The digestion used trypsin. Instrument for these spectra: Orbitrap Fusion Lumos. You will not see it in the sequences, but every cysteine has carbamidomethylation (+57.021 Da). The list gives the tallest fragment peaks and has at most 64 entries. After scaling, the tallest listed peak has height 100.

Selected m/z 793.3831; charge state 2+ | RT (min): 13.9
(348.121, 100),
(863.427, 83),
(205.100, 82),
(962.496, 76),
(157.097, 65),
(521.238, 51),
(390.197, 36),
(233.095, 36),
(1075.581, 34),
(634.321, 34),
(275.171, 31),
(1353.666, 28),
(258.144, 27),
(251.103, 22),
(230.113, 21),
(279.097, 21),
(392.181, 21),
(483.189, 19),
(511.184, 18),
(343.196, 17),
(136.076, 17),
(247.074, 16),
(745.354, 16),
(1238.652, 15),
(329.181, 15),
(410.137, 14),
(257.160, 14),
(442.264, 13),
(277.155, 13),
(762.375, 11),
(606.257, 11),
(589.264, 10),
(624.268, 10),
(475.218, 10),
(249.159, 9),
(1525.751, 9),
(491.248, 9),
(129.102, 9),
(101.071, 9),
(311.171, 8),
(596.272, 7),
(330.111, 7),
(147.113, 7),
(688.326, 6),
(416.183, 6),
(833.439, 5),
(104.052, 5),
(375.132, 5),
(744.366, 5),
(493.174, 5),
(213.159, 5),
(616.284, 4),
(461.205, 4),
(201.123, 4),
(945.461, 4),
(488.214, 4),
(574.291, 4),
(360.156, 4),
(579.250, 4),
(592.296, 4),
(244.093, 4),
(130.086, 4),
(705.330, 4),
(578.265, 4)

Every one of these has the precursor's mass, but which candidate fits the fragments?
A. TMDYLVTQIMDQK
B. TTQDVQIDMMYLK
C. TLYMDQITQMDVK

Best fit: A
Matched b and y ions: 15 for A, 1 for B and 3 for C.

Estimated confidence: confident, 99%
Fragment annotation: 147.113 (y1), 275.171 (y2), 390.197 (y3), 521.238 (y4), 634.321 (y5), 762.375 (y6), 863.427 (y7), 962.496 (y8), 1075.581 (y9), 1238.652 (y10), 1353.666 (y11), 233.095 (b2), 348.121 (b3), 511.184 (b4), 624.268 (b5), 129.102 (y1-18), 130.086 (y1-17), 257.160 (y2-18), 258.144 (y2-17), 744.366 (y6-18), 745.354 (y6-17), 945.461 (y8-17), 330.111 (b3-18), 493.174 (b4-18), 606.257 (b5-18), 705.330 (b6-18), 205.100 (a2), 483.189 (a4), 596.272 (a5), 201.123 (int. VT), 213.159 (int. LV), 230.113 (int. TQ), 244.093 (int. DQ), 247.074 (int. MD), 249.159 (int. YL-28), 251.103 (int. DY-28), 277.155 (int. YL), 279.097 (int. DY), 311.171 (int. VTQ-18), 329.181 (int. VTQ), 343.196 (int. TQI), 360.156 (int. IMD), 375.132 (int. MDQ), 392.181 (int. DYL), 410.137 (int. MDY), 442.264 (int. LVTQ), 488.214 (int. QIMD), 491.248 (int. DYLV), 101.071 (imm Q), 104.052 (imm M), 136.076 (imm Y)